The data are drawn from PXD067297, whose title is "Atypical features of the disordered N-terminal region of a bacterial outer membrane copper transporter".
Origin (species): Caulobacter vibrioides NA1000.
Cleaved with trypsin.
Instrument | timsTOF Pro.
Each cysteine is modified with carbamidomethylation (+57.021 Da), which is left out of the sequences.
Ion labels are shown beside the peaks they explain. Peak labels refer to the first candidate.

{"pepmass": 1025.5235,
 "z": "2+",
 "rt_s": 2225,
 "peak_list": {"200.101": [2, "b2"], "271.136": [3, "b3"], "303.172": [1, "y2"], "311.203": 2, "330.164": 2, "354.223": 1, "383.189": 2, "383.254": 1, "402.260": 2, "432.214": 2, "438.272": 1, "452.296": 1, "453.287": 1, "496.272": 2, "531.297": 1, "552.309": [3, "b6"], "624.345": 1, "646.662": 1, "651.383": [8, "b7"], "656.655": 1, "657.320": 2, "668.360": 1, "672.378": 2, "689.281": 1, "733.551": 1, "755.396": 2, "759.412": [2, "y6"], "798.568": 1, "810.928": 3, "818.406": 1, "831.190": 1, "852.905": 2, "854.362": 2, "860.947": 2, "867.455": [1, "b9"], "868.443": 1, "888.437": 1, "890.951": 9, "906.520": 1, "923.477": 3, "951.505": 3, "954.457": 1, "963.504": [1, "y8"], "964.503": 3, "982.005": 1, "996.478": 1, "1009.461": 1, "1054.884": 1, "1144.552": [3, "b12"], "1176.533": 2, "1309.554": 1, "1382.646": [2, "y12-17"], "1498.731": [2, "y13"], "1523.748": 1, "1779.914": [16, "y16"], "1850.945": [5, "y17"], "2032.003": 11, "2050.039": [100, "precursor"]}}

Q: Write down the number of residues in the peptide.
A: It contains 19 residues.

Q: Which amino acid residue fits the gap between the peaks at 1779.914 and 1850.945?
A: With a residue mass of 71.037, alanine (A) matches the gap of 71.031.

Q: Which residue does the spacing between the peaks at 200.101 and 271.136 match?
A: The distance between the peaks is 71.035, which fits the residue mass of alanine (A), 71.037.

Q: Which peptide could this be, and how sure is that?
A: AQAPALVDTGYGFTQQVQR [almost certain, 99%]

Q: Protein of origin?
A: Signal peptidase I (CCNA_01629, A0A0H3C8K1), residues 140 to 158.

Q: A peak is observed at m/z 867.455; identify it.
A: The ion at m/z 867.455 is b9, corresponding to the first 9 residues (AQAPALVDT), charge 1+.